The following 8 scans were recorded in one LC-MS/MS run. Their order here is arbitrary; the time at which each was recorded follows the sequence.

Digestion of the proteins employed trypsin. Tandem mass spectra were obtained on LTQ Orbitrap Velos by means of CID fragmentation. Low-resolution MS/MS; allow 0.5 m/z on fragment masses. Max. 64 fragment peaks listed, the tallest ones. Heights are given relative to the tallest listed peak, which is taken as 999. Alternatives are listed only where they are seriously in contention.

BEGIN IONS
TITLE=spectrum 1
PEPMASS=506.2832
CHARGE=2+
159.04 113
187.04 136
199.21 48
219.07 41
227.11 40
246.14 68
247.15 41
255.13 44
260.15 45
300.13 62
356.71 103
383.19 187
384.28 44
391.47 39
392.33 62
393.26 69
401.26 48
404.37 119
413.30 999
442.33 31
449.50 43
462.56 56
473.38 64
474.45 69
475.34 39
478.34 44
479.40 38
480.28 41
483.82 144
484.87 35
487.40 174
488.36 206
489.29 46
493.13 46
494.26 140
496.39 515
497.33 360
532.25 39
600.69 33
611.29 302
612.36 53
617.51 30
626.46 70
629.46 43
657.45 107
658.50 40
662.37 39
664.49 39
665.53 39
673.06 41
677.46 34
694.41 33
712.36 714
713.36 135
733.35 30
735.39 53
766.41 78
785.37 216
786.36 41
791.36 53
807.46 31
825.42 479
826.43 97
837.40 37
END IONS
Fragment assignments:
- 246.14: y2 +AR
- 383.19: y3 +H
- 496.39: y4 +I
- 611.29: y5 +D
- 712.36: y6 +T
- 356.71: y6^2+
- 825.42: y7 +I
- 413.30: y7^2+
- 187.04: b2 +SV
- 300.13: b3 +I
- 401.26: b4 +T
- 629.46: b6 +DI
- 766.41: b7 +H
- 837.40: b8 +A
- 694.41: y6-18
- 807.46: y7-18
- 404.37: y7-18^2+
- 159.04: a2
- 384.28: y3 13C
- 612.36: y5 13C
- 713.36: y6 13C
- 826.43: y7 13C
Call: SVITDIHAR (0.99)
Elution time: 28.5 minutes

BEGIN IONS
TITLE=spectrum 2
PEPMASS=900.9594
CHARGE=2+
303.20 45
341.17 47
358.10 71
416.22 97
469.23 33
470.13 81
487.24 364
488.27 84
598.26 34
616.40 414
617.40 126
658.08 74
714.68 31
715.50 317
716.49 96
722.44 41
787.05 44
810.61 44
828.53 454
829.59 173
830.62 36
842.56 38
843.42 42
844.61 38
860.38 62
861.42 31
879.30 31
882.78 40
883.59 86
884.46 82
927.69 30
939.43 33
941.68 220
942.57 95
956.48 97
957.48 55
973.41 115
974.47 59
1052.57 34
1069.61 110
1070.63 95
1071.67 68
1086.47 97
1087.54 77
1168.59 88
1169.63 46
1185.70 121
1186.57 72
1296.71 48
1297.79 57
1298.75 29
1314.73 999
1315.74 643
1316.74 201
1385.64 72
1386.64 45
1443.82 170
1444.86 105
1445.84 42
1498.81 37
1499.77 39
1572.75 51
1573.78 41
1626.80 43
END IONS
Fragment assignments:
- 303.20: y2 +QR
- 416.22: y3 +I
- 616.40: y5 +EA
- 715.50: y6 +V
- 828.53: y7 +L
- 941.68: y8 +I
- 1314.73: y11 +PFE
- 658.08: y11^2+
- 1443.82: y12 +E
- 722.44: y12^2+
- 1572.75: y13 +E
- 787.05: y13^2+
- 358.10: b3 +NNE
- 860.38: b7
- 973.41: b8 +I
- 1086.47: b9 +L
- 1185.70: b10 +V
- 1385.64: b12 +EA
- 1498.81: b13 +I
- 1626.80: b14 +Q
- 598.26: y5-18
- 810.61: y7-18
- 1052.57: y9-18
- 341.17: b3-17
- 470.13: b4-17
- 842.56: b7-18
- 843.42: b7-17
- 956.48: b8-17
- 1069.61: b9-17
- 1168.59: b10-17
- 487.24: b4 or y4
- 617.40: y5 13C
- 716.49: y6 13C
- 829.59: y7 13C
- 861.42: b7 13C
- 942.57: y8 13C
- 957.48: b8-17 13C
- 974.47: b8 13C
- 1087.54: b9 13C
- 1169.63: b10-17 13C
- 1186.57: b10 13C
- 1315.74: y11 13C
- 1386.64: b12 13C
- 1444.86: y12 13C
- 1499.77: b13 13C
- 1573.78: y13 13C
Call: NNEEPFEILVEAIQR (0.99)
Elution time: 78.6 minutes

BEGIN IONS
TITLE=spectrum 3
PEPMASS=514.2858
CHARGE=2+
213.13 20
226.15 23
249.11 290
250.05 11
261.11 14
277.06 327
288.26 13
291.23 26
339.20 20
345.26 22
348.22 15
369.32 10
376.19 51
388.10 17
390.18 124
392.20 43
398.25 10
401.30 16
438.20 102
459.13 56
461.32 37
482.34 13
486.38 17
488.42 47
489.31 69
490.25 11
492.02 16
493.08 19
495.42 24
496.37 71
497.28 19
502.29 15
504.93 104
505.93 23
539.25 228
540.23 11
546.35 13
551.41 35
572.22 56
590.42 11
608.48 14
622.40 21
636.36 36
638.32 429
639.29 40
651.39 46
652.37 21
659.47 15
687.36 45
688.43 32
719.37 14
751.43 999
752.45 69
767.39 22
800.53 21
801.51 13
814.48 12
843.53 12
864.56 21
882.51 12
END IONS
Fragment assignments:
- 392.20: y3 +MNK
- 539.25: y4 +F
- 638.32: y5 +V
- 751.43: y6 +I
- 376.19: y6^2+
- 277.06: b2 +YL
- 390.18: b3 +I
- 489.31: b4 +V
- 636.36: b5 +F
- 767.39: b6 +M
- 249.11: a2
- 461.32: a4
- 504.93: precursor-18^2+
- 490.25: b4 13C
- 540.23: y4 13C
- 639.29: y5 13C
- 752.45: y6 13C
Call: YLIVFMNK (0.99)
Elution time: 58.7 minutes

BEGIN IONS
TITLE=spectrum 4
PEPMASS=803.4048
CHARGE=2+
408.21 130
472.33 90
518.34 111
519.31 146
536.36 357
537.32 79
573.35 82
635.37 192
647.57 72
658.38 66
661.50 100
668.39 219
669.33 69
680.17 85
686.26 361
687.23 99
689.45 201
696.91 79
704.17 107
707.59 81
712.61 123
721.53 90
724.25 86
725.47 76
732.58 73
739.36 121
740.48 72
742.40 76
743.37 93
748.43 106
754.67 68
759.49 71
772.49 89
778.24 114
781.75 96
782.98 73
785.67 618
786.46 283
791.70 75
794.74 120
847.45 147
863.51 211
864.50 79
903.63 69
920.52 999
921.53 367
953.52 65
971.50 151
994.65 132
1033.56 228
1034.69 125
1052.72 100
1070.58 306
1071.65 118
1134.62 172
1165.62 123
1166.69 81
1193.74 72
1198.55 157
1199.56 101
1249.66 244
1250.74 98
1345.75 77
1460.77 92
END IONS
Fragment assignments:
- 408.21: y3 +FNK
- 536.36: y4 +Q
- 635.37: y5 +V
- 748.43: y6 +L
- 863.51: y7 +D
- 920.52: y8 +G
- 1033.56: y9 +L
- 1134.62: y10 +T
- 1249.66: y11 +D
- 732.58: y13^2+ +DV
- 472.33: b5
- 573.35: b6 +T
- 686.26: b7 +L
- 743.37: b8 +G
- 971.50: b10 +DL
- 1070.58: b11 +V
- 1198.55: b12 +Q
- 1345.75: b13 +F
- 518.34: y4-18
- 519.31: y4-17
- 668.39: b7-18
- 953.52: b10-18
- 658.38: a7
- 537.32: y4 13C
- 687.23: b7 13C
- 864.50: y7 13C
- 921.53: y8 13C
- 1034.69: y9 13C
- 1071.65: b11 13C
- 1199.56: b12 13C
- 1250.74: y11 13C
Call: AADVDTLGDLVQFNK (0.90)
Elution time: 69.2 minutes

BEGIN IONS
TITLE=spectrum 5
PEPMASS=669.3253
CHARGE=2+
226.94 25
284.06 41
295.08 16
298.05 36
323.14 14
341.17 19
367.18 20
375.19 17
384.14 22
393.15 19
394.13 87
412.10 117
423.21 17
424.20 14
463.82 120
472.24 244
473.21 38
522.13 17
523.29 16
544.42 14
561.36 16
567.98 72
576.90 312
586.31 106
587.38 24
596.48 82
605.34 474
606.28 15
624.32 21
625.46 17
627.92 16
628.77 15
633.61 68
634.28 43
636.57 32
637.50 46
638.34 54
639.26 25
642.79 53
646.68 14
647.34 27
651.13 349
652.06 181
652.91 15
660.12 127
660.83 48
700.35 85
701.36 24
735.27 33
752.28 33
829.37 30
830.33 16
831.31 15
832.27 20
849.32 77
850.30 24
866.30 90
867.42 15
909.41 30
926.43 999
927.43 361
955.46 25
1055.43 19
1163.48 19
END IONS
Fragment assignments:
- 375.19: y3 +SLR
- 472.24: y4 +P
- 586.31: y5 +N
- 700.35: y6 +N
- 829.37: y7 +E
- 926.43: y8 +P
- 463.82: y8^2+
- 576.90: y10^2+ +PE
- 605.34: y11^2+ +G
- 412.10: b5
- 638.34: b7 +PE
- 752.28: b8 +N
- 866.30: b9 +N
- 1163.48: b12 +PSL
- 909.41: y8-17
- 596.48: y11-18^2+
- 394.13: b5-18
- 735.27: b8-17
- 849.32: b9-17
- 384.14: a5
- 660.12: precursor-18^2+
- 473.21: y4 13C
- 587.38: y5 13C
- 639.26: b7 13C
- 701.36: y6 13C
- 830.33: y7 13C
- 850.30: b9-17 13C
- 867.42: b9 13C
- 927.43: y8 13C
Call: AGGPEPENNPSLR (0.99)
Elution time: 24.4 minutes

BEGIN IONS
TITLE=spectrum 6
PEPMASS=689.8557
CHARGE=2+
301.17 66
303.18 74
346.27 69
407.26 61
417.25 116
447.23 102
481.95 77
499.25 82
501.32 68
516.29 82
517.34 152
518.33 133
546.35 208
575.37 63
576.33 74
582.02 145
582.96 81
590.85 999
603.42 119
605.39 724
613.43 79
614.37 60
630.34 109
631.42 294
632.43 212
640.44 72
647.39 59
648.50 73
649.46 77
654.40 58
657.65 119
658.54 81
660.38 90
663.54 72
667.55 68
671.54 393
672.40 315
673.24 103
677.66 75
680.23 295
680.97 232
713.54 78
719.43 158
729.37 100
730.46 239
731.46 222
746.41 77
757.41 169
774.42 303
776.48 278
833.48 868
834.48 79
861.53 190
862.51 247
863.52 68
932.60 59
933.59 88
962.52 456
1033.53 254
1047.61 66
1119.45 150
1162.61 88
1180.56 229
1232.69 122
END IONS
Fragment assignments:
- 407.26: y3 +M[Oxidation]LK
- 605.39: y5 +PT
- 719.43: y6 +N
- 776.48: y7 +G
- 833.48: y8 +G
- 962.52: y9 +E
- 481.95: y9^2+
- 1033.53: y10 +A
- 517.34: y10^2+
- 1180.56: y11 +F
- 590.85: y11^2+
- 640.44: y12^2+ +V
- 346.27: b3 +VVF
- 417.25: b4 +A
- 546.35: b5 +E
- 603.42: b6 +G
- 660.38: b7 +G
- 774.42: b8 +N
- 1119.45: b11 +PTM[Oxidation]
- 1232.69: b12 +L
- 1162.61: y11-18
- 582.02: y11-18^2+
- 757.41: b8-17
- 575.37: a6
- 746.41: a8
- 680.97: precursor-18^2+
- 834.48: y8 13C
Call: VVFAEGGNPTM[Oxidation]LK (0.99)
Elution time: 40.4 minutes

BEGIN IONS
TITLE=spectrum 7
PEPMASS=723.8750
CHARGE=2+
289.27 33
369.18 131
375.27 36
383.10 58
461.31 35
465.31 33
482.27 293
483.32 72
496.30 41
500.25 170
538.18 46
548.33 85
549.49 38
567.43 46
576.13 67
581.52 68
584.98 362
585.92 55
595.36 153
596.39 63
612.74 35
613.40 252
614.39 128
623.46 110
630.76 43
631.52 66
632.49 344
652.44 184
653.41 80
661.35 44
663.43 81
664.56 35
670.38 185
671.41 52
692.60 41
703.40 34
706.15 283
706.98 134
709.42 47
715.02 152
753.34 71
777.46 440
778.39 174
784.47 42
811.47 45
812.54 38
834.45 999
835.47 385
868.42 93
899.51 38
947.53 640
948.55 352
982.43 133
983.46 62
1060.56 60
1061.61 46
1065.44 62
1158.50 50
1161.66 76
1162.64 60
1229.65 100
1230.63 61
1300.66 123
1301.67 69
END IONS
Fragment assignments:
- 289.27: y3 +AAK
- 461.31: y5 +TA
- 548.33: y6 +S
- 663.43: y7 +D
- 777.46: y9 +GG
- 834.45: y10 +G
- 947.53: y11 +I
- 1060.56: y12 +I
- 1161.66: y13 +T
- 581.52: y13^2+
- 500.25: b5
- 613.40: b6 +I
- 670.38: b7 +G
- 784.47: b9 +GG
- 899.51: b10 +D
- 1158.50: b13 +STA
- 1229.65: b14 +A
- 1300.66: b15 +A
- 703.40: y8-17
- 369.18: b4-18
- 482.27: b5-18
- 595.36: b6-18
- 652.44: b7-18
- 709.42: b8-18
- 715.02: precursor-18^2+
- 549.49: y6 13C
- 614.39: b6 13C
- 653.41: b7-18 13C
- 664.56: y7 13C
- 671.41: b7 13C
- 778.39: y9 13C
- 835.47: y10 13C
- 948.55: y11 13C
- 1061.61: y12 13C
- 1162.64: y13 13C
- 1230.63: b14 13C
- 1301.67: b15 13C
Call: DAVTIIGGGDSTAAAK (0.99)
Elution time: 45.5 minutes

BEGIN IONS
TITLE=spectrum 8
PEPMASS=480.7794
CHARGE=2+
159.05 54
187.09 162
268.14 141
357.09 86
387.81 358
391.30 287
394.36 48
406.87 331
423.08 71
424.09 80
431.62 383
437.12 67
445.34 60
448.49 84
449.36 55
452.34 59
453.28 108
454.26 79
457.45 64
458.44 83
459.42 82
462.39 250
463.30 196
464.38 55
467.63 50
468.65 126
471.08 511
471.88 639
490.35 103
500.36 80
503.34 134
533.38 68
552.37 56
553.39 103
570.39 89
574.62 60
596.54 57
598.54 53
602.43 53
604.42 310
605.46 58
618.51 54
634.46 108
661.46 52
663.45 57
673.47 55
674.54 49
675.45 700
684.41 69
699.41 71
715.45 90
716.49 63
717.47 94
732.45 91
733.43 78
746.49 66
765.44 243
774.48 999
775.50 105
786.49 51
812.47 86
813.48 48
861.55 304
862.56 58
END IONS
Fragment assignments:
- 391.30: y3 +PFK
- 490.35: y4 +V
- 604.42: y5 +N
- 675.45: y6 +A
- 774.48: y7 +V
- 387.81: y7^2+
- 861.55: y8 +S
- 431.62: y8^2+
- 187.09: b2 +VS
- 570.39: b6
- 268.14: b3-18
- 453.28: b5-18
- 552.37: b6-18
- 553.39: b6-17
- 786.49: a8
- 471.88: precursor-18^2+
- 605.46: y5 13C
- 775.50: y7 13C
- 862.56: y8 13C
Call: VSVANVPFK (0.99)
Elution time: 39.4 minutes